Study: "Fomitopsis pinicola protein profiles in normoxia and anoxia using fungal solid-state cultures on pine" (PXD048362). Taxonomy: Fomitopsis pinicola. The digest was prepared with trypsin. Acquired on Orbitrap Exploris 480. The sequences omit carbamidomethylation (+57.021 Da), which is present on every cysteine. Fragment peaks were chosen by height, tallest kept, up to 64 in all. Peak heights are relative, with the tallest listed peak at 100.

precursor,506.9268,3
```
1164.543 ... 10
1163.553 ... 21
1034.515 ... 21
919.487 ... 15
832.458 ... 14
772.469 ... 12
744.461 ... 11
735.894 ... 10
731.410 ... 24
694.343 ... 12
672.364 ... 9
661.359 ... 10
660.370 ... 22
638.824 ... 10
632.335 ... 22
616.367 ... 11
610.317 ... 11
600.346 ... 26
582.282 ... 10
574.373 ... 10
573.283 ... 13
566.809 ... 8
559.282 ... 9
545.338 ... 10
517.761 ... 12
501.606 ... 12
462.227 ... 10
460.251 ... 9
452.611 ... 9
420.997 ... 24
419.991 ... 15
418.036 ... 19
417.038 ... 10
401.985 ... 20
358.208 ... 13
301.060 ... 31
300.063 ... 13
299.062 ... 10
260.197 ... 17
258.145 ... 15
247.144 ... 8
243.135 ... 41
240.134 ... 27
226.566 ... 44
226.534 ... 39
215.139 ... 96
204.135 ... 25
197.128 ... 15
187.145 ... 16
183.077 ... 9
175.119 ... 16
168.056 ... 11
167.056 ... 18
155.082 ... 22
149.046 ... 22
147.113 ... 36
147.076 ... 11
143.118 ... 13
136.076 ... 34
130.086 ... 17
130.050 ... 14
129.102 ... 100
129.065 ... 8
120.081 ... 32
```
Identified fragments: y1 +K at 147.11 | y4 +ELR at 545.34 | y5 +D at 660.37 | y6 +A at 731.41 | y7 +T at 832.46 | y8 +S at 919.49 | y8(2+) at 460.25 | y9 +D at 1034.52 | y9(2+) at 517.76 | y10 +E at 1163.55 | y10(2+) at 582.28 | y11(2+) +I at 638.82 | b2 +LE at 243.14 | y1-H2O at 129.10 | y1-NH3 at 130.09 | y10-H2O(2+) at 573.28 | y12-H2O(2+) at 694.34 | a2 at 215.14
Rank 1: LEIEDSTADELRK
Reliability: 0.99
Modified residues: none; Formula: C63H107N17O26; Calculated mass: 1517.7573 Da; Mass error: +0.8 ppm; Share of listed intensity explained: 39%